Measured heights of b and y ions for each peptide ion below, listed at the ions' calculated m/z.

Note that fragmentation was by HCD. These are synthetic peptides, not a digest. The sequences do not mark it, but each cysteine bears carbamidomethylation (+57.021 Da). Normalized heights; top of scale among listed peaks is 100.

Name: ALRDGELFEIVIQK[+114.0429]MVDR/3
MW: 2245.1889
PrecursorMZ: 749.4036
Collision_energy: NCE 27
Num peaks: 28
175.119 19 y1
290.146 25 y2
378.206 5 b7 2+
381.700 6 y5 2+
389.214 20 y3
445.729 18 y6 2+
451.740 7 b8 2+
502.271 51 y7 2+
516.261 62 b9 2+
520.255 38 y4
551.805 22 y8 2+
572.803 60 b10 2+
608.348 14 y9 2+
622.338 37 b11 2+
678.880 7 b12 2+
755.405 26 b7
762.393 62 y5
863.978 7 b14 2+
890.451 86 y6
902.473 26 b8
1003.535 96 y7
1031.516 100 b9
1036.546 8 b17 2+
1102.604 44 y8
1144.600 61 b10
1215.688 16 y9
1243.668 45 b11
1356.752 16 b12

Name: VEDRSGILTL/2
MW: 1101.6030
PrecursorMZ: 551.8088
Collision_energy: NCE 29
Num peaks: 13
132.102 29 y1
229.118 8 b2
233.150 56 y2
346.234 3 y3
435.738 4 b8 2+
486.261 19 b9 2+
500.246 3 b4
644.300 6 b6
757.384 63 b7
870.468 100 b8
874.499 13 y8
971.516 30 b9
1003.542 7 y9

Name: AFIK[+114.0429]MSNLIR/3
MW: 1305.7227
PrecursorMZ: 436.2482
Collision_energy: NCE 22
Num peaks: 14
175.119 4 y1
219.113 25 b2
287.671 3 b4 2+
288.203 15 y2
401.287 9 y3
488.274 31 y7 2+
515.330 15 y4
544.816 100 y8 2+
574.335 5 b4
602.362 22 y5
618.350 8 y9 2+
705.375 4 b5
733.403 16 y6
906.450 3 b7

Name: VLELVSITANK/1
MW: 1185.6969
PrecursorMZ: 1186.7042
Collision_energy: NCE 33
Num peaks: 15
213.160 36 b2
261.156 19 y2
332.193 15 y3
342.202 100 b3
433.241 74 y4
455.286 94 b4
546.325 29 y5
554.355 35 b5
633.357 71 y6
641.387 22 b6
732.425 21 y7
754.471 3 b7
845.509 13 y8
855.519 8 b8
974.552 9 y9